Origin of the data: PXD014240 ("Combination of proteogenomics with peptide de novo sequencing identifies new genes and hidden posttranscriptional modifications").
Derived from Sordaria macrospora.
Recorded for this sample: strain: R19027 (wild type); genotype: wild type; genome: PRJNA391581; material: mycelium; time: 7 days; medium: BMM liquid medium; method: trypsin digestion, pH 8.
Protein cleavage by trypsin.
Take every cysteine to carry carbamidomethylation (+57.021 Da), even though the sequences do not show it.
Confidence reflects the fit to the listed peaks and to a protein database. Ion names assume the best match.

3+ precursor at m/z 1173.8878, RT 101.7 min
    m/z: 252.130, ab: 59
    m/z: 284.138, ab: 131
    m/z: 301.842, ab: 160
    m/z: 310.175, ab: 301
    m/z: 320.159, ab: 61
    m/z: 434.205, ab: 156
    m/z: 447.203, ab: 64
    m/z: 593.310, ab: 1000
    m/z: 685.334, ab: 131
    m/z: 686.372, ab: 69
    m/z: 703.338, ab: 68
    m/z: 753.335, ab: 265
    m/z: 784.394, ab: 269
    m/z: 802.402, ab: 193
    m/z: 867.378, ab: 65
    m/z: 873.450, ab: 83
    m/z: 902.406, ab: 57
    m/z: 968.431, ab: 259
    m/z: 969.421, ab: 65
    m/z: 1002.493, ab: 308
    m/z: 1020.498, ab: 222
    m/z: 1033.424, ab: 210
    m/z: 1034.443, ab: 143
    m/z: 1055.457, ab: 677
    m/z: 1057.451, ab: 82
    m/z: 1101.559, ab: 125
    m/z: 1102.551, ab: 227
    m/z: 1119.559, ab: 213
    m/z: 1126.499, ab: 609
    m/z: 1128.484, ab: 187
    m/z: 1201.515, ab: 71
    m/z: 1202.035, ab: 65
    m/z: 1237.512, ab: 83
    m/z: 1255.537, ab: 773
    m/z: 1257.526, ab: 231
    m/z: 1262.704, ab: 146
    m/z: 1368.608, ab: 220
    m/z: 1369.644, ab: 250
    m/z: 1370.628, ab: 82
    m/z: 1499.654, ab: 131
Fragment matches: {"310.175": "y2 +YK", "593.310": "y4 +PW", "753.335": "y5 +C", "867.378": "y6 +N", "968.431": "y7 +T", "1055.457": "y8 +S", "1126.499": "y9 +A", "1255.537": "y10 +E", "1368.608": "y11 +L", "1499.654": "y12 +M", "320.159": "b3 +VGY", "434.205": "b4 +N", "703.338": "b7 +PAT", "802.402": "b8 +V", "873.450": "b9 +A", "1020.498": "b10 +F", "1237.512": "y10-H2O", "685.334": "b7-H2O", "784.394": "b8-H2O", "1002.493": "b10-H2O", "1101.559": "b11-H2O", "1102.551": "b11-NH3", "284.138": "int(PW)", "447.203": "int(PWY)"}
Peptide: VGYNPATVAFVPISGFNGDNMLEASTNCPWYK (firm, 99%)
Elemental formula: C159H231N39O48S2; Calculated mass: 3518.6275 Da; Mass error: +4.0 ppm; Explained intensity: 75%; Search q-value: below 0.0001; Protein: Elongation factor 1-alpha (TEF, Q09069); Protein positions: 180-211; Residues whose order the peaks leave open: V1-Y3, P5-T7, V11-N20, P29-W30, Y31-K32